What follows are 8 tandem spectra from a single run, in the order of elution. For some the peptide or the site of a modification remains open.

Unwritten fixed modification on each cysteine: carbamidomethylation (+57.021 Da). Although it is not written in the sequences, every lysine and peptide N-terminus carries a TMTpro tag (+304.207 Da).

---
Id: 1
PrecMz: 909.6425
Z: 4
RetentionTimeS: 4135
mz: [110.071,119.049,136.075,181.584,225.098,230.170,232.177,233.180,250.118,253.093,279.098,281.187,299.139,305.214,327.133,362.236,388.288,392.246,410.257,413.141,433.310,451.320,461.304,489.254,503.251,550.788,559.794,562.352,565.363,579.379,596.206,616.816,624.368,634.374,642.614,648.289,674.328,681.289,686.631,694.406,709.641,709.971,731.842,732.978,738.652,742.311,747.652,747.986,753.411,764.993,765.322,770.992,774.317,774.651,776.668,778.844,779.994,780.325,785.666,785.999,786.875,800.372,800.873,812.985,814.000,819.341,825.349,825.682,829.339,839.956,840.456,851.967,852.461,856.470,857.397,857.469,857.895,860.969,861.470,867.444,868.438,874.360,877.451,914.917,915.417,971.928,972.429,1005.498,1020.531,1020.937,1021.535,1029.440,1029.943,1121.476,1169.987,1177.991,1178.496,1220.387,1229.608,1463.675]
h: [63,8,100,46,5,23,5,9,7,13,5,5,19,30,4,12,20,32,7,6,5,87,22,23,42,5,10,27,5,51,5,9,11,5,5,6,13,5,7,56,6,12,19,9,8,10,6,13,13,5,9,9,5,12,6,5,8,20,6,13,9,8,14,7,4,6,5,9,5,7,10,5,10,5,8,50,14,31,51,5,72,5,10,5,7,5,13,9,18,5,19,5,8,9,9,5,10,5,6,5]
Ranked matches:
- GVYEDHLNDDHNNDDS(+79.97)NNYYYDQK, 75%
- GVYEDHLNDDHNNDDSNNY(+79.97)YYDQK, 20%
Peak labels (first sequence):
110.071  immonium H
136.075  immonium Y
225.098  internal DH-28
253.093  internal DH
279.098  internal YD
299.139  internal YY-28
305.214  cleaved tag
327.133  internal YY
362.236  b1
433.310  a2
451.320  y1
461.304  b2
503.251  b6(2+)
550.788  b7-18(2+)
559.794  b7(2+)
562.352  y2-17
579.379  y2
616.816  b8(2+)
624.368  b3
648.289  b14(3+)
674.328  b9(2+)
686.631  b15(3+)
694.406  y3
731.842  b10(2+)
753.411  b4
800.372  b11(2+)
800.873  b11(2+)+i
819.341  y23(4+)
857.397  b12(2+)
857.469  y4
857.895  b12(2+)+i
868.438  b5
971.928  b14(2+)
1005.498  b6
1020.531  y5
1020.937  b15-17(2+)
1021.535  y5+i
1029.440  b15(2+)
1029.943  b15(2+)+i
1177.991  b18-98(2+)
1178.496  b18-98(2+)+i

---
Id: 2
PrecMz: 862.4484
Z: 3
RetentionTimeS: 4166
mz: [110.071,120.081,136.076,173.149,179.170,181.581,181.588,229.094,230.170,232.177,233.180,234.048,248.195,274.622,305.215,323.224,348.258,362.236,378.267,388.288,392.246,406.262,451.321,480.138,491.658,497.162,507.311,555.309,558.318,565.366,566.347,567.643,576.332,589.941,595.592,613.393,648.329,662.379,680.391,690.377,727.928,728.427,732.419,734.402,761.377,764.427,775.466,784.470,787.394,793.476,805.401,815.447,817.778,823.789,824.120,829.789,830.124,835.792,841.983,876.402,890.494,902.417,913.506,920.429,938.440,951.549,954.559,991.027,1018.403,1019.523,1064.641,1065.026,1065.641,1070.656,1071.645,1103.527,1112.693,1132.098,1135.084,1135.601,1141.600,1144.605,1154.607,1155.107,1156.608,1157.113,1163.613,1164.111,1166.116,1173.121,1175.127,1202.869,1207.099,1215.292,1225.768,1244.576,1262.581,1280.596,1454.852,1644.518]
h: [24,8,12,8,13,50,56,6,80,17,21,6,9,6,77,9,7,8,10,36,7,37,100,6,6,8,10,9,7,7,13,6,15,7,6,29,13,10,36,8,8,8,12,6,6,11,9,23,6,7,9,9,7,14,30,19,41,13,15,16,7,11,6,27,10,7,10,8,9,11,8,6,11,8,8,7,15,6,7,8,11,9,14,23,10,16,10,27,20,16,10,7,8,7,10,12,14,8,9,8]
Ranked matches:
- TTS(+79.97)NDDINDIKNDK, 98%
Peak labels:
305.215  cleaved tag
378.267  a1
406.262  b1
451.321  y1
507.311  b2
566.347  y2
576.332  b3-98
613.393  y5(2+)
662.379  y3-18
680.391  y3
690.377  b4-98
727.928  y7(2+)
728.427  y7(2+)+i
775.466  y8-18(2+)
784.470  y8(2+)
805.401  b5-98
829.789  precursor-98(3+)
830.124  precursor-98(3+)+i
841.983  y9(2+)
890.494  y10-18(2+)
920.429  b6-98
991.027  y12-98(2+)
1018.403  b6
1112.693  y4
1225.768  y5
1262.581  b9-98
1454.852  y7

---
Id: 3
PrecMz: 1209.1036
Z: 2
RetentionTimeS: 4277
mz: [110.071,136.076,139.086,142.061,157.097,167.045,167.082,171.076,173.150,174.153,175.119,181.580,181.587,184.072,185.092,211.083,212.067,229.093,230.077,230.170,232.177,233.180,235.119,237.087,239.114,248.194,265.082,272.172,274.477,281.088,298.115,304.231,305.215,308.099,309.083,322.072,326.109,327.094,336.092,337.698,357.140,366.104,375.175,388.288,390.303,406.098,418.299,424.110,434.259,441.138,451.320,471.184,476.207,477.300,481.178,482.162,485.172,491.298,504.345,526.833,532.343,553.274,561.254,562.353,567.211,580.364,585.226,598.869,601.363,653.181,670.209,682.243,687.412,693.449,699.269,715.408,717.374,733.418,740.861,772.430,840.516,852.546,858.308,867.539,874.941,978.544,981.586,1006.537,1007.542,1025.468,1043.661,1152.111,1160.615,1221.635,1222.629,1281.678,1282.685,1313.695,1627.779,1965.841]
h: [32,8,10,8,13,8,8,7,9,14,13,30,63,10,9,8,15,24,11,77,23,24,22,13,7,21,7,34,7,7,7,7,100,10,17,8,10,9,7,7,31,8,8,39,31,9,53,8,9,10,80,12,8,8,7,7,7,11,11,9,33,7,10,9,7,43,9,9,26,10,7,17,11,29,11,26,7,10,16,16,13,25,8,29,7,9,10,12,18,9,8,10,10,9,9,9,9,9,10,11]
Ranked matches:
- INS(+79.97)NGPHTNEEFIEK, 99%
Peak labels:
110.071  immonium H
305.215  cleaved tag
390.303  a1
418.299  b1
451.320  y1
504.345  a2
532.343  b2
562.353  y2-18
580.364  y2
601.363  b3-98
693.449  y3
715.408  b4-98
772.430  b5-98
840.516  y4
1006.537  b7-98
1221.635  b9-98
1222.629  b9-98+i
1313.695  y8

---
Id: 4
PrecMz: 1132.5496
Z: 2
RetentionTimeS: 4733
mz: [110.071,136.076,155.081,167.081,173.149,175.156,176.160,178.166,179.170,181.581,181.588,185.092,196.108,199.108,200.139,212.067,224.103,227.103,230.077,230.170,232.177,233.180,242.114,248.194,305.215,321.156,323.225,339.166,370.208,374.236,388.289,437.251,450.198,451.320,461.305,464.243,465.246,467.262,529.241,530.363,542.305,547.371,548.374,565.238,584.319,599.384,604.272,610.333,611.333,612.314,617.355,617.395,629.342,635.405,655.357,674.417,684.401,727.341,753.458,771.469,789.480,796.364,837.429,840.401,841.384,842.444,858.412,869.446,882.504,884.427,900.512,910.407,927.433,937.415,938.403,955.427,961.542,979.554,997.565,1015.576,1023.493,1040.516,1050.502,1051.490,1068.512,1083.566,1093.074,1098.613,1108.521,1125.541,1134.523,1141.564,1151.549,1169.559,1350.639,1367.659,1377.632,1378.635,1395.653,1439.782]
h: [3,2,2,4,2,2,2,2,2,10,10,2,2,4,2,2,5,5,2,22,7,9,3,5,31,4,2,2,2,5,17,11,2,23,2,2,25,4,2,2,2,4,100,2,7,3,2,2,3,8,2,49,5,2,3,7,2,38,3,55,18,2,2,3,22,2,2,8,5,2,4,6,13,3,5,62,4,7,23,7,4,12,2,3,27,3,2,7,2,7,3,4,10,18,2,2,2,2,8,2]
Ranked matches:
- CFDNNITPEPGS(+79.97)PK, 99%
Peak labels:
155.081  internal PG
199.108  internal TP
227.103  internal PE
230.077  internal DN
305.215  cleaved tag
437.251  a1
451.320  y1
465.246  b1
530.363  y2-18
548.374  y2
584.319  a2
612.314  b2
617.395  y3-98
674.417  y4-98
727.341  b3
771.469  y5-98
841.384  b4
869.446  y5
900.512  y6-98
927.433  a5
937.415  b5-18
938.403  b5-17
955.427  b5
997.565  y7-98
1040.516  a6
1050.502  b6-18
1051.490  b6-17
1068.512  b6
1083.566  precursor-98(2+)
1098.613  y8-98
1141.564  a7
1151.549  b7-18
1169.559  b7
1367.659  a9
1377.632  b9-18
1378.635  b9-17
1395.653  b9
1439.782  y11-98

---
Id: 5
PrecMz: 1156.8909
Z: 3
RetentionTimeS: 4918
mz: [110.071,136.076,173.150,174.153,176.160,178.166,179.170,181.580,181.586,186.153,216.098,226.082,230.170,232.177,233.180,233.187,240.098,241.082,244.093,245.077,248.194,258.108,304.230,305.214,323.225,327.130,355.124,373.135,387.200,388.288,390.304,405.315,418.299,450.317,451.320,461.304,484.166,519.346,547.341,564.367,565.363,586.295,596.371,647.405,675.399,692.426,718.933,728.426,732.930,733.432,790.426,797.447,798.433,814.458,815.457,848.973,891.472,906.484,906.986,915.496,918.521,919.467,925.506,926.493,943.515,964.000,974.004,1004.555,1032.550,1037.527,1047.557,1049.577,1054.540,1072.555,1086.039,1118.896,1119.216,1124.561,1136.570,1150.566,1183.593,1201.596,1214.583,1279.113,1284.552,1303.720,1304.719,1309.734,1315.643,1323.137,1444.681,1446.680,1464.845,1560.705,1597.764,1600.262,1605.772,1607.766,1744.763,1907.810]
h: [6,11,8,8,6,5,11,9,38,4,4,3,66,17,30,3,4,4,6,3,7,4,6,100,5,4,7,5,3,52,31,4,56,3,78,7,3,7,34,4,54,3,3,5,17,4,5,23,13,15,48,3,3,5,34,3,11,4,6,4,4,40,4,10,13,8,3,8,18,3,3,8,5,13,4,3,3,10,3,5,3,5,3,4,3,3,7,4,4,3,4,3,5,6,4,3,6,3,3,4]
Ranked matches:
- LEQDELKYS(+79.97)DDENEEQSYNK, 65%
- LEQDEIKYS(+79.97)DDENEEQSYNK, 35%
Peak labels (first sequence):
136.076  immonium Y
216.098  internal QS
240.098  internal EQ-18
244.093  internal QD
245.077  internal DE
258.108  internal EQ
305.214  cleaved tag
355.124  internal EQD-18
373.135  internal EQD
390.304  a1
418.299  b1
451.320  y1
519.346  a2
547.341  b2
565.363  y2
596.371  internal KY
647.405  a3
675.399  b3
728.426  y3
732.930  b7(2+)
733.432  b7(2+)+i
790.426  b4
797.447  y4-18
798.433  y4-17
814.458  b8(2+)
815.457  y4
848.973  b9-98(2+)
891.472  a5
906.484  b10-98(2+)
906.986  b10-98(2+)+i
919.467  b5
925.506  y5-18
926.493  y5-17
943.515  y5
964.000  b11-98(2+)
1004.555  a6
1032.550  b6
1054.540  y6-18
1072.555  y6
1183.593  y7-18
1201.596  y7
1214.583  b15-98(2+)
1315.643  y8
1444.681  y9
1464.845  b7

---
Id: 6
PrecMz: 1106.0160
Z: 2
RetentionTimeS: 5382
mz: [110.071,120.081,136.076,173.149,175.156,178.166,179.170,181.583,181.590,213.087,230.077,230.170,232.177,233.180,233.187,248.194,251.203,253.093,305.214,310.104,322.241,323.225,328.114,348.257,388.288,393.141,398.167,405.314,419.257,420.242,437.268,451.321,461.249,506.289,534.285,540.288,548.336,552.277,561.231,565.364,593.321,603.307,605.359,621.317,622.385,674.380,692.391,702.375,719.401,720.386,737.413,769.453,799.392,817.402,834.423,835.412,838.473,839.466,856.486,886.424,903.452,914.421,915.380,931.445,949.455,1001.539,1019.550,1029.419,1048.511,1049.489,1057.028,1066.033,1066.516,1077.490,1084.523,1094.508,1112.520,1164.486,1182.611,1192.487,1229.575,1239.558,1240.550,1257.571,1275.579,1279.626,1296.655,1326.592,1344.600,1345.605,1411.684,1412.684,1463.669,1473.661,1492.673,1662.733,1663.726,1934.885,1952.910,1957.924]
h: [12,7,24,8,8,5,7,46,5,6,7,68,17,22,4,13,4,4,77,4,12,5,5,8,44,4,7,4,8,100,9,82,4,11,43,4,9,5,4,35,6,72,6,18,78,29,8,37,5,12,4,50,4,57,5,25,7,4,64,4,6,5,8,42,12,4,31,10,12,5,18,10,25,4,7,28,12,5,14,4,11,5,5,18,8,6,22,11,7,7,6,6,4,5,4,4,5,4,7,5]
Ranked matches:
- DNS(+79.97)VDNYYSFGNK, 99%
Peak labels:
120.081  immonium F
136.076  immonium Y
230.077  internal DN
305.214  cleaved tag
393.141  internal DNY
420.242  b1
451.321  y1
506.289  a2
534.285  b2
548.336  y2-17
561.231  internal YYSF
565.364  y2
603.307  b3-98
605.359  y3-17
622.385  y3
702.375  b4-98
769.453  y4
817.402  b5-98
838.473  y5-18
839.466  y5-17
856.486  y5
915.380  b5
931.445  b6-98
1001.539  y6-18
1019.550  y6
1029.419  b6
1057.028  precursor-98(2+)
1094.508  b7-98
1164.486  a7
1182.611  y7
1192.487  b7
1257.571  b8-98
1279.626  y8-17
1296.655  y8
1344.600  b9-98
1345.605  b9-98+i
1411.684  y9
1412.684  y9+i
1662.733  b12-98
1663.726  b12-98+i

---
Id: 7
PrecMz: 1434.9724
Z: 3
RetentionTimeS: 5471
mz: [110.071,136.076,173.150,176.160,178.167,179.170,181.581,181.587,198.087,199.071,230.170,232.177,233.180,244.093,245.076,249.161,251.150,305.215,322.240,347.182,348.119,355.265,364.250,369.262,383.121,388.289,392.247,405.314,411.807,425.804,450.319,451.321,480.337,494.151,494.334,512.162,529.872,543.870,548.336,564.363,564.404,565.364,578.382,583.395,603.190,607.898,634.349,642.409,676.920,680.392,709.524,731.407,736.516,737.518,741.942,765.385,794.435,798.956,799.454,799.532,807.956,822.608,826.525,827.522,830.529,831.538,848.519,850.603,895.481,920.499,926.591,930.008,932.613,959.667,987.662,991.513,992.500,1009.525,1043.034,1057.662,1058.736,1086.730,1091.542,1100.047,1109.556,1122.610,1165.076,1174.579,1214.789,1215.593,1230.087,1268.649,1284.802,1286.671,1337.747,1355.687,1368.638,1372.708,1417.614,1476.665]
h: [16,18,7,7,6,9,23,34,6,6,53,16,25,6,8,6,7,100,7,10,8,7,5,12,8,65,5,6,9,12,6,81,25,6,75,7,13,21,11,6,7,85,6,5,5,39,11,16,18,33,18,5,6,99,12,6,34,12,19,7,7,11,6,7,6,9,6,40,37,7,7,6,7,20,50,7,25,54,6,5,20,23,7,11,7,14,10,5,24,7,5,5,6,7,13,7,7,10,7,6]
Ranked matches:
- KIHVQS(+79.97)SEDENEDDEEY(+79.97)DSYINTNDNK, 65%
- KIHVQS(+79.97)S(+79.97)EDENEDDEEYDSYINTNDNK, 15%
- KIHVQSS(+79.97)EDENEDDEEY(+79.97)DSYINTNDNK, 5%
- KIHVQS(+79.97)SEDENEDDEEYDS(+79.97)YINTNDNK, 5%
Peak labels (first sequence):
110.071  immonium H
136.076  immonium Y
244.093  internal EN
245.076  internal ED
251.150  internal IH
305.215  cleaved tag
369.262  b1(2+)
425.804  b2(2+)
451.321  y1
494.334  b3(2+)
543.870  b4(2+)
548.336  y2-17
565.364  y2
607.898  b5(2+)
642.409  b6-98(2+)
680.392  y3
709.524  a1
737.518  b1
794.435  y4
807.956  b9-98(2+)
822.608  a2
850.603  b2
895.481  y5
959.667  a3
987.662  b3
991.513  y6-18
992.500  y6-17
1009.525  y6
1058.736  a4
1086.730  b4
1122.610  y7
1214.789  b5
1268.649  y8-17
1355.687  y9-17
1372.708  y9

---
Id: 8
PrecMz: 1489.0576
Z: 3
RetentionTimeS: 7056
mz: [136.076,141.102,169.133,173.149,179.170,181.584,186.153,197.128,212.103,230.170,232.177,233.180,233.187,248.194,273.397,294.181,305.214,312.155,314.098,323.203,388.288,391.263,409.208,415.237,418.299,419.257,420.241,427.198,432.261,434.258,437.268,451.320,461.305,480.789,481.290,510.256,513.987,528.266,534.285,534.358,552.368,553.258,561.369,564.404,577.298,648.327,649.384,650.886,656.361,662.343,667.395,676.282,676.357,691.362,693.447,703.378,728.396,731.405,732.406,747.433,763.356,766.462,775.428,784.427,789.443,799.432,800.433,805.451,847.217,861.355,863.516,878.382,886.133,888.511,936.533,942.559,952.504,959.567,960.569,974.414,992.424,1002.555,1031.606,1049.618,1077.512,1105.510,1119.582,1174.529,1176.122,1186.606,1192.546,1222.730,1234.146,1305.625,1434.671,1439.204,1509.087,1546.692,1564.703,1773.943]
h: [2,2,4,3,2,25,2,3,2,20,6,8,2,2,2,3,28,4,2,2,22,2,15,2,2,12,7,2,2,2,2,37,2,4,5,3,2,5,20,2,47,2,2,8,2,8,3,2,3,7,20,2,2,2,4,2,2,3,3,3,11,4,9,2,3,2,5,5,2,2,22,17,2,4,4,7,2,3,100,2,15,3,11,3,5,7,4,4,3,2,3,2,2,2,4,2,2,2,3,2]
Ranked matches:
- NDNDDNISLEELQKIDSDENDES(+79.97)LAPPVDTK, 60%
- NDNDDNISLEELQKIDS(+79.97)DENDESLAPPVDTK, 40%
Peak labels (first sequence):
169.133  internal PV-28
197.128  internal PV
294.181  internal PPV
305.214  cleaved tag
312.155  internal PVD
391.263  a1
409.208  internal PPVD
419.257  b1
432.261  y5(2+)
451.320  y1
480.789  y6(2+)
510.256  internal PPVDT
534.285  b2
534.358  y2-18
552.368  y2
561.369  internal QK
648.327  b3
649.384  y3-18
667.395  y3
763.356  b4
766.462  y4
861.355  b5-17
863.516  y5
878.382  b5
942.559  y6-18
960.569  y6
974.414  b6-18
992.424  b6
1031.606  y7
1077.512  a7
1105.510  b7
1174.529  b8-18
1192.546  b8
1305.625  b9
1434.671  b10
1546.692  b11-17

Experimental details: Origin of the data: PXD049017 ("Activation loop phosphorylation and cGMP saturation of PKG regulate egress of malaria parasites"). The sample originates from Plasmodium falciparum 3D7. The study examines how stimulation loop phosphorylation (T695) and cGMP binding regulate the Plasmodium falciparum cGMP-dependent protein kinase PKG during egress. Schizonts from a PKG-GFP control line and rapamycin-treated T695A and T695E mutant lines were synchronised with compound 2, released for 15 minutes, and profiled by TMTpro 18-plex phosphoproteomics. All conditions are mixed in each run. Conditions of this sample: strain: 3D7; material: schizonts; treatment: compound 2 for 2 h then washout for 15 min; extract: phosphopeptides (SMOAC TiO2 and Fe-NTA), high pH reversed-phase fraction; tmt mix: PKG-GFP control, pkg T695A and pkg T695E lines (rapamycin treated), 3 biological x 2 technical replicates; fraction: 4. Enzyme used for proteolysis: trypsin. The fragmentation method was HCD, and the measurements were made on Orbitrap Eclipse.